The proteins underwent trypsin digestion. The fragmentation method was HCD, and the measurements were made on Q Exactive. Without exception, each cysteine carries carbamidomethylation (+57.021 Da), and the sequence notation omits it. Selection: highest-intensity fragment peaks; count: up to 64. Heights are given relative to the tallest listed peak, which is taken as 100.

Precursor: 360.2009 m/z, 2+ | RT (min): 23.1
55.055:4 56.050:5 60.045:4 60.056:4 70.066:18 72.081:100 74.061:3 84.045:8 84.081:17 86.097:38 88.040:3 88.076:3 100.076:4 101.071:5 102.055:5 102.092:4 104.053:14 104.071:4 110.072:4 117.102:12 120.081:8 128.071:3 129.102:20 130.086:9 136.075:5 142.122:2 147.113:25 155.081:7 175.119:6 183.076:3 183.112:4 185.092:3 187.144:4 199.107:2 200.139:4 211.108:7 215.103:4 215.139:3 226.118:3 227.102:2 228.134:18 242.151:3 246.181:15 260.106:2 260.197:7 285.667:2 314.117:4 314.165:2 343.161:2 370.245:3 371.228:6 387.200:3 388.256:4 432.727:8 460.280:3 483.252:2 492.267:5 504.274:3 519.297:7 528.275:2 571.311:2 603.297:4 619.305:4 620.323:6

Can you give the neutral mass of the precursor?
718.387 Da, obtained as 2 × (m/z − 1.00728).

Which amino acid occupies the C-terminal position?
K (lysine).

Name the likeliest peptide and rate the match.
1) VSGTDLK [highly likely, 85%]

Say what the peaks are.
60.045 imm S
72.081 imm V
74.061 imm T
84.081 imm K-NH3
86.097 imm L/I
88.040 imm D
129.102 y1-H2O
130.086 y1-NH3
147.113 y1
226.118 b3-H2O
260.197 y2
603.297 y6-NH3
620.323 y6

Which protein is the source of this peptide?
Titin (TTN, Q8WZ42), residues 3368 to 3374.

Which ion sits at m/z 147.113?
m/z 147.113 is assigned as y1, that is, the last residue (K), charge 1+.